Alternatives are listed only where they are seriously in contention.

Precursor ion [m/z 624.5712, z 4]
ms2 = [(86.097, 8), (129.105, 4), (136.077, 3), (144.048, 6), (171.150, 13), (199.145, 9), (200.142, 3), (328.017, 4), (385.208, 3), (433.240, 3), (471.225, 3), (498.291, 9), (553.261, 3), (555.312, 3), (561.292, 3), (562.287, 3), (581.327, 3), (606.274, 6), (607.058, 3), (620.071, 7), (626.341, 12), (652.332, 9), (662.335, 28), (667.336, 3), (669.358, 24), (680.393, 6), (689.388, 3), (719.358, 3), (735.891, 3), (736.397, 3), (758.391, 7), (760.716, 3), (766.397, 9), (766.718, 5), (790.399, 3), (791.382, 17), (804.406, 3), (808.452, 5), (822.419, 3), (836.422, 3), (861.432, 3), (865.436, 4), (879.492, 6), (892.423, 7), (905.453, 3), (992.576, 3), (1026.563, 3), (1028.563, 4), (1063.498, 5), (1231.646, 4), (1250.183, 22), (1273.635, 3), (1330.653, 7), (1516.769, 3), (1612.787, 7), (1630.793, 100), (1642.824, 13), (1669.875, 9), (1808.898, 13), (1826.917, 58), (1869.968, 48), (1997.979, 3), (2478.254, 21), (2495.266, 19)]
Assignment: VVDALGNPVDGKGPLGNTETDAVEK, 99%
Modified residues: none; Elemental formula: C106H175N29O40; Error: +0.2 ppm; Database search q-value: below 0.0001; Measured neutral mass: 2494.256 Da
Matched peaks:
| m/z | ion |
|---|---|
| 561.292 | y5 |
| 662.335 | y6 |
| 791.382 | y7 |
| 892.423 | y8 |
| 1063.498 | y10 |
| 1273.635 | y12 |
| 1330.653 | y13 |
| 758.391 | y15(2+) |
| 1630.793 | y16 |
| 865.436 | y17(2+) |
| 1826.917 | y18 |
| 1997.979 | y20 |
| 199.145 | b2 |
| 385.208 | b4 |
| 498.291 | b5 |
| 555.312 | b6 |
| 669.358 | b7 |
| 766.397 | b8 |
| 1612.787 | y16-H2O |
| 1808.898 | y18-H2O |
| 905.453 | y18-NH3(2+) |
| 652.332 | b7-NH3 |
| 736.397 | b16-H2O(2+) |
| 171.150 | a2 |
| 620.071 | precursor-H2O(4+) |
| 2495.266 | precursor |
| 86.097 | immonium L/I |

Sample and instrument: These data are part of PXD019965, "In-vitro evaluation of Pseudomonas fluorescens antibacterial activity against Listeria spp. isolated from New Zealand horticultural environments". The sample derives from Pseudomonas fluorescens. Experimental condition: material: cells; medium: BHI broth; time: 24 h growth; extract: whole-cell lysate, tryptic digest. Digested with trypsin. Analysis was carried out on TripleTOF 6600.